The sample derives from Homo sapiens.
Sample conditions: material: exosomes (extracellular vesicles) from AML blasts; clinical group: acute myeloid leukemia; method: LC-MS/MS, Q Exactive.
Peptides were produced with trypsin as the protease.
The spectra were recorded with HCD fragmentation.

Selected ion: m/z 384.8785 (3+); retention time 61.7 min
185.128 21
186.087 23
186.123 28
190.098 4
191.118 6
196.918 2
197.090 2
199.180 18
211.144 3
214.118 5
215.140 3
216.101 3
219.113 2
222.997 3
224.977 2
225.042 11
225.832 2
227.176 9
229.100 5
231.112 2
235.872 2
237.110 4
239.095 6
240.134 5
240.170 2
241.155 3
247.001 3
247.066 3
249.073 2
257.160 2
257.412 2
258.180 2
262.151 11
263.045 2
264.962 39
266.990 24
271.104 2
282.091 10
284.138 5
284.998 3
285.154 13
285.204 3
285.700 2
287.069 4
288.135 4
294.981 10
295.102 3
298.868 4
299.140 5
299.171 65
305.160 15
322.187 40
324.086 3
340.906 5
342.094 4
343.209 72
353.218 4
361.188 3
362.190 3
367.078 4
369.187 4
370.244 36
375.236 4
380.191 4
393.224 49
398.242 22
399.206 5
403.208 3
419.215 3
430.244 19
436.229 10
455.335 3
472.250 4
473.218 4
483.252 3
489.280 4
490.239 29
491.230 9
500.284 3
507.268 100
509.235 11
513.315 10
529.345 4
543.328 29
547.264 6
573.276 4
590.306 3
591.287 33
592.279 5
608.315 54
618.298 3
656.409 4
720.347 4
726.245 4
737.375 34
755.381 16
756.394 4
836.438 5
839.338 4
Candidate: IANVFTNAFR (prob. 99%)
Precursor mass error: +4.3 ppm; Share of listed intensity explained: 55%; Cleavages seen: 7 of 9; From protein: Myeloperoxidase (MPO, P05164); Location: 490-499; Protein's organism: Homo sapiens; Observed mass: 1151.614 Da
Ions assigned: 185.128 b2 | 186.087 internal AN | 186.123 internal NV-CO | 191.118 internal AF-CO | 214.118 internal NV | 219.113 internal AF | 285.154 internal ANV | 299.171 b3 | 305.160 y2-NH3 | 322.187 y2 | 361.188 internal NVF | 369.187 y6-H2O^2 | 370.244 a4 | 393.224 y3 | 398.242 b4 | 419.215 y7-NH3^2 | 490.239 y4-NH3 | 507.268 y4 | 590.306 y5-H2O | 591.287 y5-NH3 | 608.315 y5 | 737.375 y6-H2O | 755.381 y6 | 836.438 y7-H2O